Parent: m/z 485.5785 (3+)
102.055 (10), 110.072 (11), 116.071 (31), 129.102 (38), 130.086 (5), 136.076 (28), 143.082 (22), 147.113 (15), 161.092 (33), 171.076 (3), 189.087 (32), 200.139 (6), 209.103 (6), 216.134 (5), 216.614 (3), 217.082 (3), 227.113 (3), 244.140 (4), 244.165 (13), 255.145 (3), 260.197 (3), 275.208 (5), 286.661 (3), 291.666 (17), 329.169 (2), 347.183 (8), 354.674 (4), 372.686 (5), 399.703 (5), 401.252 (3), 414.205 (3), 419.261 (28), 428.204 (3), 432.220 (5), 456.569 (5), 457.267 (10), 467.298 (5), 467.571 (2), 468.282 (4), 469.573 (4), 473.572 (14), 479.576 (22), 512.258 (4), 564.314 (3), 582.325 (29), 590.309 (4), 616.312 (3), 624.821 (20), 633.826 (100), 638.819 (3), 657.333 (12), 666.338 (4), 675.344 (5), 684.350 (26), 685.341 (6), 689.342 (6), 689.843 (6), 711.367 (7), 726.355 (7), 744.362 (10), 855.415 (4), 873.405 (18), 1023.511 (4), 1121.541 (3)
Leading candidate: STSRPAGSEYGSKK (confidence 99%)
Molecular formula: C60H99N19O23
Precursor error: -1.7 ppm
Cleavages seen: 11 of 13
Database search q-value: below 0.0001
Precursor neutral mass: 1453.714 Da
Residues whose order the peaks leave open: P5-A6, G11-S12
Peak identities:
  633.826 y12++
  129.102 y1-H2O
  161.092 a2
  189.087 b2
  582.325 y5
  419.261 y4
  136.076 Imm-Y
  684.350 y13++
  479.576 precursor-H2O+++
  624.821 y12-H2O++
  873.405 b9
  291.666 y5++
  147.113 y1
  657.333 b7
  102.055 Imm-E
  744.362 b8
  347.183 y6-H2O++
  711.367 y6
  726.355 b8-H2O
  216.134 SK internal
  456.569 y13+++
  432.220 b4
  675.344 y13-H2O++
  399.703 y7++
  130.086 y1-NH3
  372.686 b8++
  275.208 y2
  244.140 SR internal
  855.415 y8
  512.258 y10++
  590.309 y11++
  1023.511 y10
  401.252 y4-H2O
  217.082 SE internal
  428.204 b9-H2O++
  216.614 b4++
  171.076 b2-H2O
  564.314 y5-H2O
  414.205 b4-H2O
  329.169 b7++

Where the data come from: Species: Drosophila melanogaster. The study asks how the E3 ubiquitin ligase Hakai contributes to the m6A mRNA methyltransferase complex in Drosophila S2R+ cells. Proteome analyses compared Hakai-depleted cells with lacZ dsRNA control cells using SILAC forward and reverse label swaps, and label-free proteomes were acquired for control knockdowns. Recorded for this sample: strain: S2R+; material: cells; genotype: control knockdown (lacZ dsRNA). Protease: trypsin. Spectra were acquired by HCD fragmentation; the instrument was Q Exactive Plus.